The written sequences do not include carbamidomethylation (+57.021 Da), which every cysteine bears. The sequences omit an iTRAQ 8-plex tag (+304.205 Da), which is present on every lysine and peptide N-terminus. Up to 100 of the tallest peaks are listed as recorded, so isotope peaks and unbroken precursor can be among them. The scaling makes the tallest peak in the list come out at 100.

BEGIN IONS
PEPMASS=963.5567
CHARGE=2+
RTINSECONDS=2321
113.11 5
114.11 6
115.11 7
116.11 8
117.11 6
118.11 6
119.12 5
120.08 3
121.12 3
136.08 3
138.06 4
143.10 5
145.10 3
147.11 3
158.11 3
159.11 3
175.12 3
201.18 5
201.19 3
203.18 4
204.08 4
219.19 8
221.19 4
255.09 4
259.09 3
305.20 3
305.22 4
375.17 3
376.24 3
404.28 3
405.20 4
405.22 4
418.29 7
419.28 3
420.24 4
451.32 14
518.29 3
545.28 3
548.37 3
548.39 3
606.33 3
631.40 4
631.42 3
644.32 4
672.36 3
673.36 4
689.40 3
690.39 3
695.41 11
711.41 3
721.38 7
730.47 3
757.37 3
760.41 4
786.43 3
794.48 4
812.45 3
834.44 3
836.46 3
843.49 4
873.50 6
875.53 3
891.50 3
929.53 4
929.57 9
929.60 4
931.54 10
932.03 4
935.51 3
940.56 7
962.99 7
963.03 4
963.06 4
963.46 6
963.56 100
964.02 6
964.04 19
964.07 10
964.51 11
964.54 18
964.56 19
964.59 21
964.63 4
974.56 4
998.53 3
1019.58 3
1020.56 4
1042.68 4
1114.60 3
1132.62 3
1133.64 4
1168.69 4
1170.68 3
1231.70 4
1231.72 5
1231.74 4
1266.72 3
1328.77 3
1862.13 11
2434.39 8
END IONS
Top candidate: LMGDLGQIVPM(ox)K
How sure: almost certain
Modified residues: oxidation on M11
Calculated mass: 1925.0940 Da
Matched intensity: 38%
Backbone bonds with an ion: 9 of 11
Organism: Arachis hypogaea
Precursor neutral mass: 1925.099 Da
Residues whose order the peaks leave open: G3-D4, L5-G6
Fragment matches:
451.32: y1
695.41: y3
794.48: y4
689.40: y10++
418.29: b1
721.38: b4
891.50: b6
1019.58: b7
1132.62: b8
1231.70: b9
1328.77: b10
873.50: b6-H2O
1114.60: b8-H2O
963.56: prec++
113.11: reporter
114.11: reporter
115.11: reporter
116.11: reporter
117.11: reporter
118.11: reporter
119.12: reporter
121.12: reporter
964.07: prec++ 13C

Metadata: Species sampled: Arachis hypogaea. Sample details: run type: fraction series; material: shell; extract: high-pH reversed-phase peptide fraction; itraq channels: mixed treatment conditions. Digestion enzyme: trypsin. Data acquired on TripleTOF 5600.